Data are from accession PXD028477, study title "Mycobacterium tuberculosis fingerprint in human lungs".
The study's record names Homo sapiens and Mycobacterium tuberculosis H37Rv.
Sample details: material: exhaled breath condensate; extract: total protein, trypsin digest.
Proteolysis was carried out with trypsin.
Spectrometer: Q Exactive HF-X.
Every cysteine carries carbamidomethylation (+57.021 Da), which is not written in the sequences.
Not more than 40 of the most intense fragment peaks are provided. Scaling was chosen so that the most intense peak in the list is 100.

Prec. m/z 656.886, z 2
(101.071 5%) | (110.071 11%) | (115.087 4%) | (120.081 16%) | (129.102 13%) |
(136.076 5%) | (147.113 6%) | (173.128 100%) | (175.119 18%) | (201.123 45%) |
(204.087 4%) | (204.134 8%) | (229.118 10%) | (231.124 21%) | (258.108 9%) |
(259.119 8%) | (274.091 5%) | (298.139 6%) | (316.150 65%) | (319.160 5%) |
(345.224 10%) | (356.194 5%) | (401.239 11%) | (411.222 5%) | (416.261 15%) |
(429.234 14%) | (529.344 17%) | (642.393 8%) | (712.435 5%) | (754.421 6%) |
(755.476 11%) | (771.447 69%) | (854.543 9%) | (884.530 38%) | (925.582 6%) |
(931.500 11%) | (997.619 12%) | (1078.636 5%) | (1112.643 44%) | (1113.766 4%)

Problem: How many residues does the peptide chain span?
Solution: Its length is 12 residues.

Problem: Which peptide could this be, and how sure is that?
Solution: SIDLINQLAGLR
Confidence: high

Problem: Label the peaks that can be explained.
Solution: 175.119 = y1 +R, 345.224 = y3 +GL, 416.261 = y4 +A, 529.344 = y5 +L, 771.447 = y7 +NQ, 884.530 = y8 +I, 997.619 = y9 +L, 1112.643 = y10 +D, 201.123 = b2 +SI, 316.150 = b3 +D, 429.234 = b4 +L, 754.421 = y7-NH3, 298.139 = b3-H2O, 411.222 = b4-H2O, 173.128 = a2, 401.239 = a4, 229.118 = int. ID, 356.194 = int. INQ, 101.071 = imm(Q)